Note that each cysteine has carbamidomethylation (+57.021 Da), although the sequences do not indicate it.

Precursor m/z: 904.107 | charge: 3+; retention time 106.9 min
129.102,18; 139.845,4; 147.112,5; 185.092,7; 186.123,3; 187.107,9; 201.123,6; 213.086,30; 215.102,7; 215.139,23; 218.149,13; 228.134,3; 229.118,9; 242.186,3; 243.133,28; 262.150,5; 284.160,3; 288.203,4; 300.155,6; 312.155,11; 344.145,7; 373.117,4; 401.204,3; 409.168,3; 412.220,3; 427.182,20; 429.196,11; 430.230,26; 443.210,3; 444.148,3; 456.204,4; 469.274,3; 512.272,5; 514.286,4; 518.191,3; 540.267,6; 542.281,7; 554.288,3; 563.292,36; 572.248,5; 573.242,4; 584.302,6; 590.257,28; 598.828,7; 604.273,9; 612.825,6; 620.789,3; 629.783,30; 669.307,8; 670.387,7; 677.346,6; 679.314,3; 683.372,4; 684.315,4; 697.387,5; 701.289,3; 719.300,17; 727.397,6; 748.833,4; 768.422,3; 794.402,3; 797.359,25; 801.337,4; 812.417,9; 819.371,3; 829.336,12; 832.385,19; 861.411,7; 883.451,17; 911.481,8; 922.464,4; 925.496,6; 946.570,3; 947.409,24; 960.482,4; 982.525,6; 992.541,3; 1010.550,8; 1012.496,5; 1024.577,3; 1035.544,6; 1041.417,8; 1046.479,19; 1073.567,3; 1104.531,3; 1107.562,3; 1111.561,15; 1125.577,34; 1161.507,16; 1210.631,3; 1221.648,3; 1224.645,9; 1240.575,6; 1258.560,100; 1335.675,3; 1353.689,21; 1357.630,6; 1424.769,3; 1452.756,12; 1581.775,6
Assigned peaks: y1-H2O 129.102, y1 147.112, int. PS 185.092, int. KG 186.123, int. SV 187.107, y2-NH3 201.123, int. PD 213.086, int. VD 215.102, a2 215.139, y2 218.149, int. VE 229.118, int. LK 242.186, b2 243.133, int. PSV 284.160, b3 300.155, int. VPD 312.155, int. DVE 344.145, int. CPD 373.117, a4 401.204, y4-H2O 412.220, int. PDVD 427.182, b4 429.196, y4 430.230, int. VDVE 443.210, a5 514.286, int. DLEC 518.191, int. PDVDL 540.267, b5 542.281, b11-H2O^2+ 554.288, b11^2+ 563.292, y5-H2O 572.248, y5 590.257, b12^2+ 612.825, y11^2+ 629.783, int. PDVDLE 669.307, b13^2+ 677.346, y12^2+ 679.314, y6-H2O 701.289, y6 719.300, b7 727.397, y7 832.385, b9 911.481, y8 947.409, b10-H2O 992.541, b10 1010.550, y9 1046.479, b11-H2O 1107.562, b11 1125.577, y10 1161.507, b12 1224.645, y11 1258.560, b13-H2O 1335.675, b13 1353.689, y12 1357.630, a14 1424.769, b14 1452.756
Putative IDs: {"LEGELKGPSVDVEVPDVDLECPDAK": 0.99}
Elemental formula: C116H188N28O44S; Share of listed intensity explained: 75%; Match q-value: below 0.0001; Organism: Mus musculus; Observed mass: 2709.299 Da; Residues the ladder does not order: L1-E2, K6-G7, P8-S9, P22-D23
Likely co-fragmented peptide: VQSGSESVIQEYVDLR, charge 2, m/z 904.95; its peaks: b2 228.134, y2 288.203, y6 794.402, y7 922.464, y8 1035.544, y10 1221.648, y14 1581.775

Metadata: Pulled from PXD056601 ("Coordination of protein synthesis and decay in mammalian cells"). Derived from Mus musculus. Proteolytic enzyme: trypsin. Tandem mass spectra were obtained on Orbitrap Exploris 480 by means of HCD fragmentation.